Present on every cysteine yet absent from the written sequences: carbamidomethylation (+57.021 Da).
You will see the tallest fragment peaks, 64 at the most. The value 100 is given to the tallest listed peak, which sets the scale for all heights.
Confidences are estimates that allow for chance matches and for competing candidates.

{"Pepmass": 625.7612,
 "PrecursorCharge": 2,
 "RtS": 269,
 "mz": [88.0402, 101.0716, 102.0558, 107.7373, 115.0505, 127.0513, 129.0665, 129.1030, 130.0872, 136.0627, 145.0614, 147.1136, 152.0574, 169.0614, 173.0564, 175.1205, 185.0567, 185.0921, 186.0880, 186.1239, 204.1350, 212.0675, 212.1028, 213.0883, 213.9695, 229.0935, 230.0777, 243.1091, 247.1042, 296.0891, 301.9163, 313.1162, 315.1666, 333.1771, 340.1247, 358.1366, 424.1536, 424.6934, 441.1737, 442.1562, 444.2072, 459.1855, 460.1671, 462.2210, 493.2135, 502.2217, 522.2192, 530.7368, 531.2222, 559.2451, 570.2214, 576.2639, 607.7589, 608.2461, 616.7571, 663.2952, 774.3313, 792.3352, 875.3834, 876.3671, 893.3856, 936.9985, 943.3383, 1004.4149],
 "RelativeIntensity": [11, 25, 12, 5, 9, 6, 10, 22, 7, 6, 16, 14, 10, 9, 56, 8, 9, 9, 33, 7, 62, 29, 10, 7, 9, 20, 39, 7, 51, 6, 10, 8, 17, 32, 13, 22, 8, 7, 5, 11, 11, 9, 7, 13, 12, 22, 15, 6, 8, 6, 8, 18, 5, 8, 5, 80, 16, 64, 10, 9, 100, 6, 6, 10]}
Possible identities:
* DGGQTESNEEGK: firm
Molecular formula: C47H75N15O25 | Calculated monoisotopic mass: 1249.5059 Da | Mass error: +1.6 ppm | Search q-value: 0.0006 | Protein: Ubiquitin-associated protein 2-like (UBAP2L, Q14157) | Position in protein: 110-121 | Precursor neutral mass: 1249.508 Da | Order taken from the database: D1-G2
Fragment ions:
88.0402	a1
101.0716	imm(Q)
102.0558	imm(E)
115.0505	GG internal
129.1030	y1-H2O
130.0872	y1-NH3
145.0614	a2
147.1136	y1
173.0564	b2
186.0880	GQ internal
186.1239	y2-H2O
204.1350	y2
212.0675	b3-H2O
230.0777	b3
243.1091	GGQ internal
315.1666	y3-H2O
333.1771	y3
340.1247	b4-H2O
358.1366	b4
441.1737	b5-H2O
442.1562	b5-NH3
444.2072	y4-H2O
459.1855	b5
460.1671	ESNE internal
462.2210	y4
502.2217	y9-H2O²⁺
530.7368	y10-H2O²⁺
531.2222	y10-NH3²⁺
570.2214	b6-H2O
576.2639	y5
616.7571	precursor-H2O²⁺
663.2952	y6
774.3313	y7-H2O
792.3352	y7
875.3834	y8-H2O
876.3671	y8-NH3
893.3856	y8
1004.4149	y9-NH3

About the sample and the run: Taxon: Homo sapiens. Sample details: treatment: vehicle (DMSO); time: 7 h; method: label-free. Protein cleavage by trypsin. The fragmentation method was HCD.